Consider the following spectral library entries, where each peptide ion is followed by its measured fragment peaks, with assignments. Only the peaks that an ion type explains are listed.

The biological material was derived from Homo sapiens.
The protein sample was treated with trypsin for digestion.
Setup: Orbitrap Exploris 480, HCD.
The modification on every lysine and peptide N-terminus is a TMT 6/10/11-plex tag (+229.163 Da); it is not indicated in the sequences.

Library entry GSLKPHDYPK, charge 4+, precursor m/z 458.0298
110.072/0.27 [imm H]|136.077/0.12 [imm Y]|207.125/0.05 [int(PH-CO)]|230.172/0.52 [intact tag]|235.120/0.08 [int(PH)]|
237.169/0.14 [y2++]|350.148/0.07 [int(PHD)]|360.233/0.04 [b6+++]|374.227/0.05 [b2]|376.278/0.30 [y1]|
398.575/0.12 [b7+++]|422.789/1.00 [b4++]|471.315/0.08 [b5++]|473.331/0.43 [y2]|539.846/0.04 [b6++]|
597.359/0.15 [b7++]|636.396/0.04 [y3]
Conf.: 0.98

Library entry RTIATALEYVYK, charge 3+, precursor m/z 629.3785
136.076/0.66 [imm Y]|230.171/0.51 [intact tag]|376.276/0.47 [y1]|386.747/0.11 [b5++]|422.267/0.39 [b6++]|
478.809/0.20 [b7++]|539.340/1.00 [y2]|543.330/0.46 [b8++]|543.832/0.61 [b8++ isotope]|624.863/0.08 [b9++]|
638.409/0.40 [y3]|801.470/0.24 [y4]|815.531/0.13 [a6]|843.527/0.20 [b6]|930.518/0.10 [y5]|
931.520/0.10 [y5 isotope]|1057.658/0.07 [a8]|1058.661/0.09 [a8 isotope]|1085.652/0.22 [b8]
Conf.: 0.99

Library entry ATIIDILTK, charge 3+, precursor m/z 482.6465
229.117/0.08 [int(ID)]|230.169/0.10 [intact tag]|301.206/0.07 [b1]|376.274/0.33 [y1]|402.253/0.18 [b2]|
477.321/0.60 [y2]|487.343/0.08 [a3]|515.336/0.42 [b3]|590.403/0.19 [y3]|628.421/0.08 [b4]|
743.446/1.00 [b5]|856.530/0.07 [b6]
Conf.: 0.99